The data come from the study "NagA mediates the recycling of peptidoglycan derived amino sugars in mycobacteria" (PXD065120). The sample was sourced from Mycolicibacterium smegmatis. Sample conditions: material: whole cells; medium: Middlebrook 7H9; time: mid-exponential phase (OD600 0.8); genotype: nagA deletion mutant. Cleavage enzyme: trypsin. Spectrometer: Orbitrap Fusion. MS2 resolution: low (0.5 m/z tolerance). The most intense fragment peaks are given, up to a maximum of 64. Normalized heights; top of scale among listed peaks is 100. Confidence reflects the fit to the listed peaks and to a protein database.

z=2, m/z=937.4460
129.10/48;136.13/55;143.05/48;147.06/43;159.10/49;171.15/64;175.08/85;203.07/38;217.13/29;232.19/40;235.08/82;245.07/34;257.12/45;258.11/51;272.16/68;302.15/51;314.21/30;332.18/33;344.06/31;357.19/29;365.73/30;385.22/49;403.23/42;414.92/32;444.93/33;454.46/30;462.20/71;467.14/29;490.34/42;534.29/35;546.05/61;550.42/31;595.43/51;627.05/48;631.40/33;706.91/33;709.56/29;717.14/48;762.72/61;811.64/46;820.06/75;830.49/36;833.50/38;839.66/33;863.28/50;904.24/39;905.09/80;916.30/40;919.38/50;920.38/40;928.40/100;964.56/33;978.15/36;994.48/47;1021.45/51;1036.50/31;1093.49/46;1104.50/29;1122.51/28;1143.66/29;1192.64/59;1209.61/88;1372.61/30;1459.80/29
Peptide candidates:
- VAMLSYSTGTSGTGADVEK 0.99
Share of listed intensity explained: 28%
Organism: Mycolicibacterium smegmatis
Observed mass: 1872.877 Da
Labelled peaks: y1-H2O at 129.10, imm. Y at 136.13, a2 at 143.05, y1 at 147.06, b2 at 171.15, b3 at 302.15, y3-H2O at 357.19, y4 at 490.34, y9 at 863.28, parent-H2O++ at 928.40, y10 at 964.56, y11 at 1021.45, y12-H2O at 1104.50, y12 at 1122.51, y13 at 1209.61, y14 at 1372.61, y15 at 1459.80